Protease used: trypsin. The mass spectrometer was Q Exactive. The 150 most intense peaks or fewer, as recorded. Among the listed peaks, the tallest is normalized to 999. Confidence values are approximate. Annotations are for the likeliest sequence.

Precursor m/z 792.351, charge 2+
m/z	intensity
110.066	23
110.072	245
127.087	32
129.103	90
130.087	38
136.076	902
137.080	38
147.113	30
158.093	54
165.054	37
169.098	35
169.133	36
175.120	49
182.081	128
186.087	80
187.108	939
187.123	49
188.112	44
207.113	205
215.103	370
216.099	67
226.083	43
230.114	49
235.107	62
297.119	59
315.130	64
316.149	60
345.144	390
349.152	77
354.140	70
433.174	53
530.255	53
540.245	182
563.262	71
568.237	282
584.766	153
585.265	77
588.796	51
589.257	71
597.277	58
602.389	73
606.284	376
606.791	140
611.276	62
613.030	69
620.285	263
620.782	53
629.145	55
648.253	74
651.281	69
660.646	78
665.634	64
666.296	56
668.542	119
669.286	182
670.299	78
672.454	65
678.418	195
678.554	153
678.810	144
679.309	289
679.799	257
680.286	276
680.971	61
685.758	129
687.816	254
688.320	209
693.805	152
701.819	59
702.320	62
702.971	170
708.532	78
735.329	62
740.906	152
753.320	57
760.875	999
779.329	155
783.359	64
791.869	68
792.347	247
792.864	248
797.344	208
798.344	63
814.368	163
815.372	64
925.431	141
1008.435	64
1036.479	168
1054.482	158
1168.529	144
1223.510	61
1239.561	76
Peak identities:
- 182.081: y1 +Y
- 345.144: y2 +Y
- 215.103: b2 +DV
- 316.149: b3 +T
- 568.237: b5 +DH
- 669.286: b6 +T
- 797.344: b7 +Q
- 925.431: b8 +K
- 1054.482: b9 +E
- 1168.529: b10 +N
- 584.766: b10^2+
- 1239.561: b11 +A
- 620.285: b11^2+
- 701.819: b12^2+ +Y
- 779.329: b7-18
- 1036.479: b9-18
- 611.276: b11-18^2+
- 187.108: a2
- 540.245: a5
- 158.093: internal NA-28
- 186.087: internal NA
- 207.113: internal AY-28
- 230.114: internal TQ
- 235.107: internal AY
- 297.119: internal ENA-18
- 315.130: internal ENA
- 349.152: internal NAY
- 354.140: internal TDH
- 110.072: H immonium
- 136.076: Y immonium
- 137.080: Y immonium 13C
- 188.112: a2 13C
- 585.265: b10^2+ 13C
- 620.782: b11^2+ 13C
- 702.320: b12^2+ 13C
- 798.344: b7 13C
Potential peptides:
  DVTDHTQKENAYY: 99%
Chemical formula: C68H98N18O26 | Share of listed intensity explained: 48% | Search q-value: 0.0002 | Observed mass: 1582.687 Da